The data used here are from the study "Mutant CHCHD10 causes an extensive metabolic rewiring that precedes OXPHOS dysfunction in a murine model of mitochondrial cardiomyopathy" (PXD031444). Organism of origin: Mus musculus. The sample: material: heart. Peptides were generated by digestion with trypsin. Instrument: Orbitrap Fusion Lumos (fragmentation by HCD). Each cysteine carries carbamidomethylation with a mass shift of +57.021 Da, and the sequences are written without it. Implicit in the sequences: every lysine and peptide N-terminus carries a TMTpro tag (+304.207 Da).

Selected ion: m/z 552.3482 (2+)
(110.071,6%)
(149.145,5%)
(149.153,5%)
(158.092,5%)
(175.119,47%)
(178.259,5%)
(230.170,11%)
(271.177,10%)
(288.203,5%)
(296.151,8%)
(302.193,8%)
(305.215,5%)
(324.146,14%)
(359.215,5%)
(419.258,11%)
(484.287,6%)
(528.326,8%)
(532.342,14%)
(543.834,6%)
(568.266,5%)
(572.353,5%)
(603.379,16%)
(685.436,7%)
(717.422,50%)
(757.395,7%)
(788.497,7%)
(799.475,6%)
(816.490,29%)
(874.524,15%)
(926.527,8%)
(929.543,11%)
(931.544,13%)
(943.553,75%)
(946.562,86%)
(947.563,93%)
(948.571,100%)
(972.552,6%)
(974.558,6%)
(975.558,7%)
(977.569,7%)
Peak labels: [(175.119, "y1"), (288.203, "y2"), (572.353, "y5"), (685.436, "y6"), (419.258, "b1"), (532.342, "b2"), (603.379, "b3"), (717.422, "b4"), (816.490, "b5"), (158.092, "y1-17"), (271.177, "y2-17"), (484.287, "y4-17"), (788.497, "a5"), (543.834, "p-17^2"), (305.215, "cleaved tag")]
Candidate: NLANVIR [0.99]
Elemental formula: C42[13C]7H87N13[15N]2O13; Theoretical neutral mass: 1102.6783 Da; Cleavages seen: 6 of 6; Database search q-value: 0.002; Neutral mass: 1102.682 Da; Peptide ends: one end was not made by the enzyme